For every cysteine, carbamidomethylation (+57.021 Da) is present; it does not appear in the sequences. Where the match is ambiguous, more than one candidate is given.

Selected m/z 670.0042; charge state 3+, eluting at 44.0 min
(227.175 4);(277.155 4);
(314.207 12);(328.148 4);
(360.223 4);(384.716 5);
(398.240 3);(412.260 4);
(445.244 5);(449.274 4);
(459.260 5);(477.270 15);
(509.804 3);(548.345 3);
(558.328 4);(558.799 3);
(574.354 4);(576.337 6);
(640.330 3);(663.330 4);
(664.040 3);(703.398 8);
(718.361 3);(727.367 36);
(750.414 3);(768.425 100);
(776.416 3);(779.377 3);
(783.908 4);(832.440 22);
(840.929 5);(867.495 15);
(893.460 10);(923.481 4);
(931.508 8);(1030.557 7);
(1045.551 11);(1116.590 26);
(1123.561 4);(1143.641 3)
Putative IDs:
1. [Acetyl]-ADVNLPPSDSVDNRLPEK: 0.60
Matched peaks: 328.148 b3; 718.361 y13-H2O 2+; 727.367 y13 2+; 783.908 y14 2+; 840.929 y15 2+

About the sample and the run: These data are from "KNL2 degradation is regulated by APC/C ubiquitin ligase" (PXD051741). The material is from Arabidopsis thaliana. The sample: extract: IgG bead affinity purification, in-gel tryptic digest. The proteins were cleaved with trypsin. Source instrument: maXis.